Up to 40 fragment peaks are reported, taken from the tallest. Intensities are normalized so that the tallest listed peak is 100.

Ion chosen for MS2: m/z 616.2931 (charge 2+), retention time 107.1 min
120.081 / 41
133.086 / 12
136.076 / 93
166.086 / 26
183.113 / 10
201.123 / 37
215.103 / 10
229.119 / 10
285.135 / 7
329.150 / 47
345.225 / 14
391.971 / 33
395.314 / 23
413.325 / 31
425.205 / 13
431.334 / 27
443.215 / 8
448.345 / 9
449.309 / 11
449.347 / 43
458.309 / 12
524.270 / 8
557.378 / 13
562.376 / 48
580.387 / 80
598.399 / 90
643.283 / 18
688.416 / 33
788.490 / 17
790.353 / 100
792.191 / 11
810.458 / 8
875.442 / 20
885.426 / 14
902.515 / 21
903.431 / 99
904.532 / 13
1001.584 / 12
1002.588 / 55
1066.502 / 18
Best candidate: FHAETGFIYF 99%
Mods: none; Formula: C62H78N12O15; Precursor error: +0.6 ppm; Explained intensity: 41%; Backbone bonds with an ion: 5 of 9; Protein match: Prolow-density lipoprotein receptor-related protein 1 (LRP1, Q07954); Location: 566-575; Taxon: Homo sapiens
Fragment matches: {"120.081": "immonium F", "136.076": "immonium Y", "166.086": "y1", "285.135": "b2", "329.150": "y2", "443.215": "b8-H2O++", "643.283": "b6", "790.353": "b7", "875.442": "a8", "885.426": "b8-H2O", "903.431": "b8", "1066.502": "b9"}
Likely also present: EVVDVMVIGRL (2+, m/z 615.35): b2 229.119, y3 345.225, y4 458.309, y5 557.378, y6 688.416, y8 902.515, y9 1001.584

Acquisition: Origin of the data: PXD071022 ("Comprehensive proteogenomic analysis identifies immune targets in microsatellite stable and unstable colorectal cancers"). Source organism: Homo sapiens. Conditions of this sample: material: primary tumor tissue (colon); clinical group: colorectal adenocarcinoma; extract: HLA class I peptides (W6/32 immunoprecipitation). The experiment did not involve protease digestion of the sample. For these measurements the instrument was Orbitrap Ascend.